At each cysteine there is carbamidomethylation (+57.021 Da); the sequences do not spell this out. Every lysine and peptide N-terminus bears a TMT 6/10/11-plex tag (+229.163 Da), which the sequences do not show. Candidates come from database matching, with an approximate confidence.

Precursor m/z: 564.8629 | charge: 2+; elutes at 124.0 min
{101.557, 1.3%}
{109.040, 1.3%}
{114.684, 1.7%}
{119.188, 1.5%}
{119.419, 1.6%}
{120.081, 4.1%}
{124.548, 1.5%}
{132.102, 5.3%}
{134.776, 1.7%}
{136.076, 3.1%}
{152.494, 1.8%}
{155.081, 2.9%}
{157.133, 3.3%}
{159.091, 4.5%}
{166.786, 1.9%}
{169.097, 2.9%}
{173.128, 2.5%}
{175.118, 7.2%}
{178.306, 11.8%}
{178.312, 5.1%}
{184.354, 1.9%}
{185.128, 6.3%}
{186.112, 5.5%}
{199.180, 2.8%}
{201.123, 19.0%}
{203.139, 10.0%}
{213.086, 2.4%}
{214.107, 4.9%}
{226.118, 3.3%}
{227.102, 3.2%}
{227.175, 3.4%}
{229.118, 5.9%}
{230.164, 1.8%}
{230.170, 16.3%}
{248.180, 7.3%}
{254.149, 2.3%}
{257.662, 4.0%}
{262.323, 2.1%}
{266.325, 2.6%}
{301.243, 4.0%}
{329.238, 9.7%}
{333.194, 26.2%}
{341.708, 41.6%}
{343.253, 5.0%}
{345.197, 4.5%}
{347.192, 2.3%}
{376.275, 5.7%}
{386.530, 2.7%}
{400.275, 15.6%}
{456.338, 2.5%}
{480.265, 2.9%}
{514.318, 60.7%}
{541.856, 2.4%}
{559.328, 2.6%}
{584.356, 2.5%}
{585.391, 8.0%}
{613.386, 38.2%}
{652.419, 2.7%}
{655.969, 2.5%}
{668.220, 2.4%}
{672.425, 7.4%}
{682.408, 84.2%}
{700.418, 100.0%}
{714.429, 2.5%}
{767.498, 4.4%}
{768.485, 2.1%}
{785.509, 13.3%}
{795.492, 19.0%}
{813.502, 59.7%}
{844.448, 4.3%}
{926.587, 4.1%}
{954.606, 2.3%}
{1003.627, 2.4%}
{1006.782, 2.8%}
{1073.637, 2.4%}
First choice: VANVSLLAL - very high
Mods: only the fixed ones; Calculated monoisotopic mass: 1127.7117 Da; Matched intensity: 67%; Bond coverage: 8 of 8; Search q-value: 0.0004; Protein match: Small ribosomal subunit protein uS12 (Rps23, P62267); Protein positions: 125-133; Taxon: Mus musculus; Observed mass: 1127.711 Da
Identified fragments: y(1) (132.10) | internal-SL-CO (173.13) | y(2)-H2O (185.13) | internal-LL-CO (199.18) | internal-SL (201.12) | y(2) (203.14) | internal-LL (227.18) | tag ion (230.17) | a(1) (301.24) | b(1) (329.24) | b(2) (400.28) | b(3) (514.32) | a(4) (585.39) | b(4) (613.39) | a(5) (672.43) | b(5)-H2O (682.41) | b(5) (700.42) | a(6) (785.51) | b(6)-H2O (795.49) | b(6) (813.50) | b(7) (926.59)

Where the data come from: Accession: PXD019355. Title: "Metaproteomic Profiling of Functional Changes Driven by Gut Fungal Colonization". Sample: Mus musculus. enzyme=trypsin. Spectra were acquired by HCD fragmentation; the instrument was Orbitrap Fusion Lumos.